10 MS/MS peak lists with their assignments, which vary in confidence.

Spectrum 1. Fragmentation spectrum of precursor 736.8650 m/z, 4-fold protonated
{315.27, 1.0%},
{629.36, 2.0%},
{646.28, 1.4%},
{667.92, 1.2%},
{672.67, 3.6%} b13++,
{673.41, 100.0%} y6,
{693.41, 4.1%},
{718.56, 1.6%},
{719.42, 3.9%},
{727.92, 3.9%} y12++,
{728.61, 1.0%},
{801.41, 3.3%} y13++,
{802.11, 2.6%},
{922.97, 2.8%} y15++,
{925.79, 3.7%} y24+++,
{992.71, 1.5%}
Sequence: AVIDAVDFLGVNEFPYYENDKGNNIK, 60%
Neutral mass: 2943.431 Da

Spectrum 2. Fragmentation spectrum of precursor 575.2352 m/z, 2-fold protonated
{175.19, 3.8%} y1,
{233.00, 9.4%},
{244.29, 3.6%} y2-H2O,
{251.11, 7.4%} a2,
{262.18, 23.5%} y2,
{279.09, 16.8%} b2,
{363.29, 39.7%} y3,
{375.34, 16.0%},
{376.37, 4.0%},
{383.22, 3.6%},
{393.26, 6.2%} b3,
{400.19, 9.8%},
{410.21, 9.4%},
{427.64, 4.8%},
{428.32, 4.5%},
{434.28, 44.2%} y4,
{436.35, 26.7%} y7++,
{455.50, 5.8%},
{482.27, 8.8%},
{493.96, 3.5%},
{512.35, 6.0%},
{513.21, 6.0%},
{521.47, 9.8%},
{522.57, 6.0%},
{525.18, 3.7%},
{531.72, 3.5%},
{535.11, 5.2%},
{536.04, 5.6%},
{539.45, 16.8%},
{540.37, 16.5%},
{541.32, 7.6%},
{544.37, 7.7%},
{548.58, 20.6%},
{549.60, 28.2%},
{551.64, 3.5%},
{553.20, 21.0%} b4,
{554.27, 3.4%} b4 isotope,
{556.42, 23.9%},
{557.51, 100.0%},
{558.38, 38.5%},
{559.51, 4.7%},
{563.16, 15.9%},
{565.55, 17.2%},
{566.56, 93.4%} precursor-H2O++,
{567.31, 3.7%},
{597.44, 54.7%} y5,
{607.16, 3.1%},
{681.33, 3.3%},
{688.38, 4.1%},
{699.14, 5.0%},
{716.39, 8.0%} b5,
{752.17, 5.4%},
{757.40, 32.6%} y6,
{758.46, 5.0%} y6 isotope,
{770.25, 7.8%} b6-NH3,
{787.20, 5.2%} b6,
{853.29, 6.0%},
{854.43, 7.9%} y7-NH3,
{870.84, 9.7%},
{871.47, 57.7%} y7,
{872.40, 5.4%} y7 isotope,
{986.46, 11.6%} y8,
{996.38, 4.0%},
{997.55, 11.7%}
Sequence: YDNC(+57.02)YATSR, 99%
PTMs: carbamidomethylation on C4; Mass error: +0.2 ppm; Neutral mass: 1148.456 Da

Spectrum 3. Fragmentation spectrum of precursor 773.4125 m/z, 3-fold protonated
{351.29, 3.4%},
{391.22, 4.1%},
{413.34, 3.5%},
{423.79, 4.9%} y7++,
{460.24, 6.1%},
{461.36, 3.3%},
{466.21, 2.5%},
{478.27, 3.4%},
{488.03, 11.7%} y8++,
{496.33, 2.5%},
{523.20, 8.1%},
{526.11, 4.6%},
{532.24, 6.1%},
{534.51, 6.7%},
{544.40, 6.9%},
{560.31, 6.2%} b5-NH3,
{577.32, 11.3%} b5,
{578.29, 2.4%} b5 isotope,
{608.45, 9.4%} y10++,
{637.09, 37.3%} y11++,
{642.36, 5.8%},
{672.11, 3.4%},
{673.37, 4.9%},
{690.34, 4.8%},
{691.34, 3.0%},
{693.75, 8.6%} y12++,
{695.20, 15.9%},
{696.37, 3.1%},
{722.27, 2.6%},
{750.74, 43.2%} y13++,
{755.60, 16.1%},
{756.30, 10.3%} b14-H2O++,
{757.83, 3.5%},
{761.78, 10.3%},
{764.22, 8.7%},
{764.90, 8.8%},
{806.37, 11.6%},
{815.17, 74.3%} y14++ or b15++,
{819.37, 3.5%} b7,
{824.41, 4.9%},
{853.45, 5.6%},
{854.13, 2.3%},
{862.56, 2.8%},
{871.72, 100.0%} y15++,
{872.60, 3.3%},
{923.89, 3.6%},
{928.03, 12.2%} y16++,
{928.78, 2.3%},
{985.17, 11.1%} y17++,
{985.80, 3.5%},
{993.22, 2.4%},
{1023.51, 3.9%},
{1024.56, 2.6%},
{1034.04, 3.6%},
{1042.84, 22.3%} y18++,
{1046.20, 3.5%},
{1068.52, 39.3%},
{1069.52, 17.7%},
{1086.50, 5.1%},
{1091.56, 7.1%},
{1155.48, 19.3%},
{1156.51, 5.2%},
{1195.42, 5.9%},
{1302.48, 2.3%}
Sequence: FSDNLLENLGQLQGVRPYVR, 99%
PTMs: none; Mass error: -1.0 ppm; Neutral mass: 2317.216 Da

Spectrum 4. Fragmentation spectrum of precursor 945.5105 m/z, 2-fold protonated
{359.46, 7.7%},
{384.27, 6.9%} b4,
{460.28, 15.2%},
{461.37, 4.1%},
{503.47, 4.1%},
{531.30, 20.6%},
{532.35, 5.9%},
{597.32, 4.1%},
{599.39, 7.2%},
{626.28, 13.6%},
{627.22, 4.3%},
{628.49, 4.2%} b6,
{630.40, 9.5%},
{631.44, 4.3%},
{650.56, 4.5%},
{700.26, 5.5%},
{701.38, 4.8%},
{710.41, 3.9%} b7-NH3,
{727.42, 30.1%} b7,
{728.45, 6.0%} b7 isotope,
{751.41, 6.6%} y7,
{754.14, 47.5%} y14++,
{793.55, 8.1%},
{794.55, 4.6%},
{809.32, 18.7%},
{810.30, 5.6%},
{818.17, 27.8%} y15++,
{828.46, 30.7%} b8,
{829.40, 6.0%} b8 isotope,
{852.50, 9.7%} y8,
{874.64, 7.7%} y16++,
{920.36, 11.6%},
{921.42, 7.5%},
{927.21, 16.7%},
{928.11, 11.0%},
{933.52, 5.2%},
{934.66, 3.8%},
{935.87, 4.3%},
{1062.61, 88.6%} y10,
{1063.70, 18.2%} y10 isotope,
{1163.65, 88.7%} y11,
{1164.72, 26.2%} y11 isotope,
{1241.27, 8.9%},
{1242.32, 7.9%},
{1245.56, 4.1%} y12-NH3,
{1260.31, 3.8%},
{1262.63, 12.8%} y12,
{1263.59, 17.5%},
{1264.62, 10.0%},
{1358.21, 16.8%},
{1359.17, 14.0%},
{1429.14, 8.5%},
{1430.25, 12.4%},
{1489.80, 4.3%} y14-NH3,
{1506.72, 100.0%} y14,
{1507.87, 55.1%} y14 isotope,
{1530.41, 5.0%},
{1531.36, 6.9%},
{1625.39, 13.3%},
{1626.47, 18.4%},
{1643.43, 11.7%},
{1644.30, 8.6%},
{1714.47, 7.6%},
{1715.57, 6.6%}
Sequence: AAIQPFVTPLTTFGEAAR, 99%
PTMs: none; Mass error: +0.9 ppm; Neutral mass: 1889.006 Da

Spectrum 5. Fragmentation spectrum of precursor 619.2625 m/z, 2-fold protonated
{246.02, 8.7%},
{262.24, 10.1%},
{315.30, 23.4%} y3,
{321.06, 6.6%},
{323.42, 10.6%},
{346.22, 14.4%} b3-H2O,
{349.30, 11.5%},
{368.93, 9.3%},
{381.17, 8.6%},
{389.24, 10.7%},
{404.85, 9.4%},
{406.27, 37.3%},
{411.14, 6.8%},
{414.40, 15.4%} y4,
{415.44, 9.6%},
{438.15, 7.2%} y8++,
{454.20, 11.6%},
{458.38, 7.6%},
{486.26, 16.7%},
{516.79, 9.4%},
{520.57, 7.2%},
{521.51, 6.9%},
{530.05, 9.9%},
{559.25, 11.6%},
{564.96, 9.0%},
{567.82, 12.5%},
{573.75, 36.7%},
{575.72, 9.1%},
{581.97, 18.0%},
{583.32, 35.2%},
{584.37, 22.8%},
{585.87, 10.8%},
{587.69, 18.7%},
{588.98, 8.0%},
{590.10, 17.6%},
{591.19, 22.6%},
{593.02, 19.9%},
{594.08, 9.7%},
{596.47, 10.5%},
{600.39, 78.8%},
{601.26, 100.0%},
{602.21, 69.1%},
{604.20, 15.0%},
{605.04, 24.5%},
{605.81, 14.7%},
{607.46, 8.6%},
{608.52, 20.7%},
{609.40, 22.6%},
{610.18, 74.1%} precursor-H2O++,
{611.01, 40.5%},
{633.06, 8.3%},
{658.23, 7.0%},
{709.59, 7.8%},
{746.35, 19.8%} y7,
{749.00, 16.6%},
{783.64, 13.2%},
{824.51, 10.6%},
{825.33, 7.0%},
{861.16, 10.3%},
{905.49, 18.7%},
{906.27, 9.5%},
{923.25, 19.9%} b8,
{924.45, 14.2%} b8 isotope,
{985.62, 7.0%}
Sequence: DM(+15.99)TQC(+57.02)GDVPAK, 98%
PTMs: oxidation on M2 and carbamidomethylation on C5; Mass error: -0.8 ppm; Neutral mass: 1236.510 Da

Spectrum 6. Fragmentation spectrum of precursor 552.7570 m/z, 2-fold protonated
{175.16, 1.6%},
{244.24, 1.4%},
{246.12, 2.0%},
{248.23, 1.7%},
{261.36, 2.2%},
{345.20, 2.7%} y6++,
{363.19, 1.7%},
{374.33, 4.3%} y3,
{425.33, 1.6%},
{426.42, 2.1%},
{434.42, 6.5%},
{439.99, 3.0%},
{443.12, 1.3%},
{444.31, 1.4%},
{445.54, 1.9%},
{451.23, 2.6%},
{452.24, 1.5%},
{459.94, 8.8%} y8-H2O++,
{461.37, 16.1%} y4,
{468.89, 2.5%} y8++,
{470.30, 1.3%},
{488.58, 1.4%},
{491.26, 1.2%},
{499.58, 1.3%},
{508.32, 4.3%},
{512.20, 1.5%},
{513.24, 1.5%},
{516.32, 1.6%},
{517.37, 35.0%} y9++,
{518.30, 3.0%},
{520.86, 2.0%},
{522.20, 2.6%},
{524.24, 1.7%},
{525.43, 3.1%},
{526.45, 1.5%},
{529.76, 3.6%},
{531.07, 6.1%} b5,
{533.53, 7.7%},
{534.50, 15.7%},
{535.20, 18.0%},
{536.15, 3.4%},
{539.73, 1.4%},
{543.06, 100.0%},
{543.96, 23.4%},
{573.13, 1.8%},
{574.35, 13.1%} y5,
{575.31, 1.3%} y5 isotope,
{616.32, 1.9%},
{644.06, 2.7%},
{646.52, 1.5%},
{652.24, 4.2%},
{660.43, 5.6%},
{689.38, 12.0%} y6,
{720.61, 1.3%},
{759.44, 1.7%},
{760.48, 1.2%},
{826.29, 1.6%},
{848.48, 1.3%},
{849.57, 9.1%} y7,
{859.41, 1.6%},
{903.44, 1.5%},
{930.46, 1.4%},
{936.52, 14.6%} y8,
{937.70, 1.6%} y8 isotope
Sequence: APSC(+57.02)DLSQAR, 99%
PTMs: carbamidomethylation on C4; Mass error: -3.2 ppm; Neutral mass: 1103.499 Da

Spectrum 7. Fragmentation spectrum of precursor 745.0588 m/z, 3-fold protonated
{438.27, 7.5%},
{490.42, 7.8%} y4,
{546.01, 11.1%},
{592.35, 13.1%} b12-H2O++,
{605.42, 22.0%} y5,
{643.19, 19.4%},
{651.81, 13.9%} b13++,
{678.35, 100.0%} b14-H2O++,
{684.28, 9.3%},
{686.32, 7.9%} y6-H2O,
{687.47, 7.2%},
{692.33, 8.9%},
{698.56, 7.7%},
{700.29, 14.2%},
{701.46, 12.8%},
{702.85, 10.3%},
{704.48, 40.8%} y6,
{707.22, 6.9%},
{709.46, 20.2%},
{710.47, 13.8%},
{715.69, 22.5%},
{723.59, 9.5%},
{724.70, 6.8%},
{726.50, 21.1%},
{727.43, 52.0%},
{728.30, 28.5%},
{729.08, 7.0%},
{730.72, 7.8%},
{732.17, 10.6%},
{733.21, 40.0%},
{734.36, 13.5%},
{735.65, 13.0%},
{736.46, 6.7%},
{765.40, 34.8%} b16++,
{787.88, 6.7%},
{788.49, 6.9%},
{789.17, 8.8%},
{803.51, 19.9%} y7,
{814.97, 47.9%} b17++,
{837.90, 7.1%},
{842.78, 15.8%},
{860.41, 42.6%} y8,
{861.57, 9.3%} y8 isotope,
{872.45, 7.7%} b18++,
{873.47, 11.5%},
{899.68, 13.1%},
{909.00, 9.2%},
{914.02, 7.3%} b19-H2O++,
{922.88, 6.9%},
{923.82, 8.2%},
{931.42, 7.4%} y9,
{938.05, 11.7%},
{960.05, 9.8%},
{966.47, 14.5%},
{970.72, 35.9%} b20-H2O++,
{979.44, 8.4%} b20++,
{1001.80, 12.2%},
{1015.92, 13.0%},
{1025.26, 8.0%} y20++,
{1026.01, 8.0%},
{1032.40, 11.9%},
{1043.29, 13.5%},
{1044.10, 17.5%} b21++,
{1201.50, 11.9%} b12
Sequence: IALTFDDGPGTLTAGVVDTLEK, 90%
PTMs: none; Mass error: +0.9 ppm; Neutral mass: 2232.155 Da

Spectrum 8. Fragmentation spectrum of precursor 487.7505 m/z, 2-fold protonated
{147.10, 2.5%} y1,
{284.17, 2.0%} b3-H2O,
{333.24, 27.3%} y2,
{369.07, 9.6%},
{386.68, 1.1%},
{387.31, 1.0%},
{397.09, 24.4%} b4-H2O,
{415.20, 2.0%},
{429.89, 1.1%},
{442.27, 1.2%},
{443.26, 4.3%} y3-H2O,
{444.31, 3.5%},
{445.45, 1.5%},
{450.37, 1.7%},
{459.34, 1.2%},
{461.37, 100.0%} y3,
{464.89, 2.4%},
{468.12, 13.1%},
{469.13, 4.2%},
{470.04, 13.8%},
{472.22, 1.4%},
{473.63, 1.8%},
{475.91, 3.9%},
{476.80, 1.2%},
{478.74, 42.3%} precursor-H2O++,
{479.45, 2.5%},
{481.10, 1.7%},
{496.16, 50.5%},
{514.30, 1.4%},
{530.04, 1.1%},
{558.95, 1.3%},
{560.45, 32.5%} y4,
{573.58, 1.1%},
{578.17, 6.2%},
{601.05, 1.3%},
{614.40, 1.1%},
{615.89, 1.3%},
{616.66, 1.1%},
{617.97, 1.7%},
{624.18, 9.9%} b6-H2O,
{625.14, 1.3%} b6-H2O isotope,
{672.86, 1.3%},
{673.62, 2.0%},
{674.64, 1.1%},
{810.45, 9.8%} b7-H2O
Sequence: EGDLVQWK, 99%
PTMs: none; Mass error: -0.5 ppm; Neutral mass: 973.486 Da

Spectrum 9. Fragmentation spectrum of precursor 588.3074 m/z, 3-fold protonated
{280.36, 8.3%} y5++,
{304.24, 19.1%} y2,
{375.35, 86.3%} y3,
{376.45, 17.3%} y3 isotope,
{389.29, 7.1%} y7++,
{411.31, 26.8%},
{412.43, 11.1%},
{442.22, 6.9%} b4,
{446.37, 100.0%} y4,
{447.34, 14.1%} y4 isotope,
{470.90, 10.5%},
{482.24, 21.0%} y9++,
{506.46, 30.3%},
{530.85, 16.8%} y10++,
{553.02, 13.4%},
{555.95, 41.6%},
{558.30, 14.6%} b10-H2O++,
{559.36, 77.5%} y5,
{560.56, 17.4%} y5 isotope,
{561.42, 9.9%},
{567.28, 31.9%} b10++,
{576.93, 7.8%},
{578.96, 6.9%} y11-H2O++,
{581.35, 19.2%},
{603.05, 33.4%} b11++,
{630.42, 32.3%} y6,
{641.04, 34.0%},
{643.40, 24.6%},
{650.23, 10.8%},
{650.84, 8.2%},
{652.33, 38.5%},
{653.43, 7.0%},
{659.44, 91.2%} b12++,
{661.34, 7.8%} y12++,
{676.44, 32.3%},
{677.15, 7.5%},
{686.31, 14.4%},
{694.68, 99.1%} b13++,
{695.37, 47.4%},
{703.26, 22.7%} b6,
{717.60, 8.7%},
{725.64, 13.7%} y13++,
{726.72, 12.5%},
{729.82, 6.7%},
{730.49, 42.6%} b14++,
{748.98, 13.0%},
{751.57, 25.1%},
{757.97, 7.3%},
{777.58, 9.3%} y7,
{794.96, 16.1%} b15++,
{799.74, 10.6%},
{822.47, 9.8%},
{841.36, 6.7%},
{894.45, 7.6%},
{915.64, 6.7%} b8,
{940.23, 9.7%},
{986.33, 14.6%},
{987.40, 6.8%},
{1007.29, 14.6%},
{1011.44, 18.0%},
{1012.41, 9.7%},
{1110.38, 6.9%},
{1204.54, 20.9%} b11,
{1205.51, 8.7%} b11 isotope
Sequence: SLLQFNPDAFAIAAER, 99%
PTMs: none; Mass error: -2.6 ppm; Neutral mass: 1761.900 Da

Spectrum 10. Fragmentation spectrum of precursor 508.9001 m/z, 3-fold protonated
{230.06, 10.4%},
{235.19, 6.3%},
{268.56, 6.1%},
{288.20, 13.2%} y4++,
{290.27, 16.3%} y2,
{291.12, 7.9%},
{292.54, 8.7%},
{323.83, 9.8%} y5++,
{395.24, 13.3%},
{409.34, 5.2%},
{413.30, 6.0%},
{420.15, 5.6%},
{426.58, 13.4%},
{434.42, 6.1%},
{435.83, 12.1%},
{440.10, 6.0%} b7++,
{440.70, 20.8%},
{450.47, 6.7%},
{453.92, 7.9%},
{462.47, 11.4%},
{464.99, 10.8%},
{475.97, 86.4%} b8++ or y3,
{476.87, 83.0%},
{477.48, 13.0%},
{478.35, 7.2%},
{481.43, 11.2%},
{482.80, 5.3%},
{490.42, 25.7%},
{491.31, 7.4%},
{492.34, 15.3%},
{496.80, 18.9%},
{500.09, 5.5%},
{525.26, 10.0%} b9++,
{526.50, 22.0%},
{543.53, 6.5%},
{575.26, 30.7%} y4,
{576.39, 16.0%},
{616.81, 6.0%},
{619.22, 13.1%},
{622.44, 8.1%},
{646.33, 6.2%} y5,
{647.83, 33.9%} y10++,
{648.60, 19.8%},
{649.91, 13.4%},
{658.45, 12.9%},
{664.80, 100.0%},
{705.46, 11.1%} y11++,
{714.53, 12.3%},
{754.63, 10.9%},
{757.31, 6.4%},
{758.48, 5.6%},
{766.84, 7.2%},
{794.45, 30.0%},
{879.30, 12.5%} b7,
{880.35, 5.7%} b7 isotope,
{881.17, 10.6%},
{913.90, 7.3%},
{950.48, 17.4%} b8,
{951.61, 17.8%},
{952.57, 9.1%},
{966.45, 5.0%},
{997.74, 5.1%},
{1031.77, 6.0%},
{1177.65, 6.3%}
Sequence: DDPHWDIAVWDR, 99%
PTMs: none; Mass error: -0.6 ppm; Neutral mass: 1523.678 Da

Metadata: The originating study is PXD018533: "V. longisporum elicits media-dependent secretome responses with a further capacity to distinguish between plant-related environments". This one is from Verticillium longisporum. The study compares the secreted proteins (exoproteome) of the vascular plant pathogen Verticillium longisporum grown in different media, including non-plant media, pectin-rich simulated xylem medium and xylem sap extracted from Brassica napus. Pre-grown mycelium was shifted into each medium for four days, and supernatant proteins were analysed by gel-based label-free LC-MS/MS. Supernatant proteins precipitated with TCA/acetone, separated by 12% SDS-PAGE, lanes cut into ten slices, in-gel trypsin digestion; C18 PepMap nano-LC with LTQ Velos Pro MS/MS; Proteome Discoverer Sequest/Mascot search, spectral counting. Cleaved with trypsin. Fragment spectra were generated by CID and measured on LTQ Orbitrap Velos. Low-resolution MS/MS; allow 0.5 m/z on fragment masses.